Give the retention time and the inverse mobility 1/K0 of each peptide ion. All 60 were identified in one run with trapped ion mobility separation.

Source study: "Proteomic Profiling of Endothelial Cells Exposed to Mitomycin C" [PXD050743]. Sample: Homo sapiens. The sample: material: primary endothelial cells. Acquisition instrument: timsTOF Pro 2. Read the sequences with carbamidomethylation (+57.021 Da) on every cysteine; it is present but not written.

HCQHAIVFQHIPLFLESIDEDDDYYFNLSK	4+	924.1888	58.9	1.091
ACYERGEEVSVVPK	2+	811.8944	15.0	1.132
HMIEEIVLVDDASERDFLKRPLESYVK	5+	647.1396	50.4	0.893
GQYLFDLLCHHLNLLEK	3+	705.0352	57.7	0.945
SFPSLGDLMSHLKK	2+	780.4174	49.8	1.113
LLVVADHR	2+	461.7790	13.5	0.816
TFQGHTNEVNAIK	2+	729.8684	11.4	1.018
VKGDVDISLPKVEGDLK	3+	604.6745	31.8	0.942
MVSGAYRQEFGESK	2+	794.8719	13.5	1.069
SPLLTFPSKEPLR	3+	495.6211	34.8	0.769
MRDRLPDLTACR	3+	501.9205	17.5	0.796
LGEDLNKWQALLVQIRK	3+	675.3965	50.9	0.959
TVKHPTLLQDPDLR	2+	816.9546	19.8	1.081
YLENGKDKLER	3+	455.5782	8.2	0.782
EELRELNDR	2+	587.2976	10.0	0.908
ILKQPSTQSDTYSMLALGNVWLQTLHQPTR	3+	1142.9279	59.1	1.297
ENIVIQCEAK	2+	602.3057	61.5	0.885
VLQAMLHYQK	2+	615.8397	19.5	0.976
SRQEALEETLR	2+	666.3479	13.6	0.982
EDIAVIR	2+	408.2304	16.0	0.773
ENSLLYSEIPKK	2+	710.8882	23.0	1.017
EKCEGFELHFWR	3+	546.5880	35.4	0.840
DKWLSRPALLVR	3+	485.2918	30.7	0.828
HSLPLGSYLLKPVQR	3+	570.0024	35.1	0.913
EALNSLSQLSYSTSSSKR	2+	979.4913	25.2	1.187
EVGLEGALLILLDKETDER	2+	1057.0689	61.4	1.319
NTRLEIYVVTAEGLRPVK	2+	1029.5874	40.3	1.308
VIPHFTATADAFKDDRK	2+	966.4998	22.2	1.226
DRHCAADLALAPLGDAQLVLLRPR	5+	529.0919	53.4	0.864
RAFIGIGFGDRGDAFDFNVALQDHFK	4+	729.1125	53.6	1.004
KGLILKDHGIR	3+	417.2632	10.2	0.763
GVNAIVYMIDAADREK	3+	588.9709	50.6	0.866
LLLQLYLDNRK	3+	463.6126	41.4	0.773
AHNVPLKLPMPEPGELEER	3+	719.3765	37.7	0.896
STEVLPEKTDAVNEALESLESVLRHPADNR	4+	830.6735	59.1	1.050
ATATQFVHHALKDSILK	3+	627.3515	27.4	0.907
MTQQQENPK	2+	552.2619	5.6	0.896
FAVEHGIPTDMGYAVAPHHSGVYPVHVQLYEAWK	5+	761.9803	45.5	1.071
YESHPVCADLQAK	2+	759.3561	11.9	1.029
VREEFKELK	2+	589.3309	9.7	0.933
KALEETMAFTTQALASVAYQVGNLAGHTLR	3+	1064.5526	63.3	1.285
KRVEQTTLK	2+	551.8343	5.9	0.880
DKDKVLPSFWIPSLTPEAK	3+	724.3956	54.1	0.900
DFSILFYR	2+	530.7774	52.5	0.859
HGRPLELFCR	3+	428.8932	19.4	0.787
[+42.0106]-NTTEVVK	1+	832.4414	11.0	1.140
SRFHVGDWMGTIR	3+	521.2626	30.6	0.811
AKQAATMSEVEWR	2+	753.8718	17.6	1.055
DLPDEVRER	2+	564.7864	12.6	0.893
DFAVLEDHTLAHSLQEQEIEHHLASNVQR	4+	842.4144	41.1	1.024
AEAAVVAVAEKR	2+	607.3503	13.3	0.976
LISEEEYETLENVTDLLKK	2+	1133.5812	56.5	1.332
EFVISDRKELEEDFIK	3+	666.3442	36.7	0.928
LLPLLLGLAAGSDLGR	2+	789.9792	62.6	1.160
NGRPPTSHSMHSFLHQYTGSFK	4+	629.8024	19.1	0.932
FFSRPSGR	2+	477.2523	9.5	0.851
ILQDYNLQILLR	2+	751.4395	53.9	1.032
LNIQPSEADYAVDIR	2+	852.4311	36.3	1.132
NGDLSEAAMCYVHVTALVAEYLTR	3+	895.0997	63.1	1.132
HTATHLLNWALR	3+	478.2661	29.2	0.818